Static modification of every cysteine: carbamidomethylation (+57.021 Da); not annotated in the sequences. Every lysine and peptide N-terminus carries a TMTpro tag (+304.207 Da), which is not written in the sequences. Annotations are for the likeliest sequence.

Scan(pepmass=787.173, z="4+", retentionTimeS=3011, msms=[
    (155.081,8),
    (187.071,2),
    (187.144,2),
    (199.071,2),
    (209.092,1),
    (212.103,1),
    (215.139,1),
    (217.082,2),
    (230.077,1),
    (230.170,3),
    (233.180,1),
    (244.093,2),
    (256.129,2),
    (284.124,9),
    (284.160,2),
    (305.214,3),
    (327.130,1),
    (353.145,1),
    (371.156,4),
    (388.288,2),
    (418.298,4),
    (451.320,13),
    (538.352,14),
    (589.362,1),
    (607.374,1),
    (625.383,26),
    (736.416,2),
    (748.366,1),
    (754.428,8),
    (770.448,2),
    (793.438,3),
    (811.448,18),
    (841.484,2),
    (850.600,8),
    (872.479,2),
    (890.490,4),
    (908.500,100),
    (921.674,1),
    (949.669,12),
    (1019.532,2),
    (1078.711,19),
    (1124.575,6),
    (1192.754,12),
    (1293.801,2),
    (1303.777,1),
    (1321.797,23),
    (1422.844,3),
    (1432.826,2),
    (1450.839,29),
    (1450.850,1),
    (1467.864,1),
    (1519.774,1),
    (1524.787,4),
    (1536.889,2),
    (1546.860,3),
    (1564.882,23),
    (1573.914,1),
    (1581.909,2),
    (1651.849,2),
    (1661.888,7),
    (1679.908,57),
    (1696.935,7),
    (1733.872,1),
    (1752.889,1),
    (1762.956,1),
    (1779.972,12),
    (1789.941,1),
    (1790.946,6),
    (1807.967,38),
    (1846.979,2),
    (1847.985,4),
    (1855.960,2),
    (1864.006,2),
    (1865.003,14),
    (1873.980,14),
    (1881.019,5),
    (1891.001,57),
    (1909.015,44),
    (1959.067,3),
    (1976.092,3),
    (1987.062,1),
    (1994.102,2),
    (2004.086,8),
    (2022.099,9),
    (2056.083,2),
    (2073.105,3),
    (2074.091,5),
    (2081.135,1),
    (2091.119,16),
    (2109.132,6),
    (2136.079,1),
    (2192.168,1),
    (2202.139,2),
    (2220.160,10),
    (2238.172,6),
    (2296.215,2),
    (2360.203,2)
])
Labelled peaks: y6 (908.500) | b11-H2O (1891.001) | b9 (1679.908) | b11 (1909.015) | b10 (1807.967) | b7 (1450.839) | y3 (625.383) | b6 (1321.797) | b8 (1564.882) | b4 (1078.711) | y5 (811.448) | b13-H2O (2091.119) | y2 (538.352) | y1 (451.320) | b3 (949.669) | a10 (1779.972) | b5 (1192.754) | b14-H2O (2220.160) | internal EPG (284.124) | b12 (2022.099) | b2 (850.600) | y4 (754.428) | internal PG (155.081) | b12-H2O (2004.086) | b9-H2O (1661.888) | b13 (2109.132) | b10-NH3 (1790.946) | y8 (1124.575) | b14 (2238.172) | a11 (1881.019) | y6-H2O (890.490) | b1 (418.298) | internal SEPG (371.156) | a7 (1422.844) | cleaved tag (305.214) | y5-H2O (793.438) | b8-H2O (1546.860) | internal GE (187.071) | a6 (1293.801) | a12 (1994.102) | b7-H2O (1432.826) | y7-H2O (1019.532) | internal SE-H2O (199.071) | internal SE (217.082) | internal TL-CO (187.144) | y4-H2O (736.416) | internal EN (244.093) | a8 (1536.889) | a3 (921.674) | y3-H2O (607.374) | a13 (2081.135) | b6-H2O (1303.777) | internal ND (230.077) | internal TL (215.139) | b10-H2O (1789.941)
Likeliest peptide: IKVENEENDQTLSEPGESSK (prob. 99%)
Calculated mass: 3144.6608 Da
Intensity explained: 86%
Precursor neutral mass: 3144.663 Da
Order not shown by the fragments: none

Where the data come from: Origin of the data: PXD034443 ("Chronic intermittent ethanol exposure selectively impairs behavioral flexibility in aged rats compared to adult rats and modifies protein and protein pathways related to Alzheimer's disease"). The biological source of the sample is Rattus norvegicus. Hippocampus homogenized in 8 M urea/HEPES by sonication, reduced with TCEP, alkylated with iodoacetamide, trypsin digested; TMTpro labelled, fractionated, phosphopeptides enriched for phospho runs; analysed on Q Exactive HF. Conditions of this sample: material: hippocampus; time: young adult (8 weeks old at start); tmt mix: ethanol gavage and water gavage rats; fraction: 21. For digestion, trypsin was used. Source instrument: Q Exactive HF.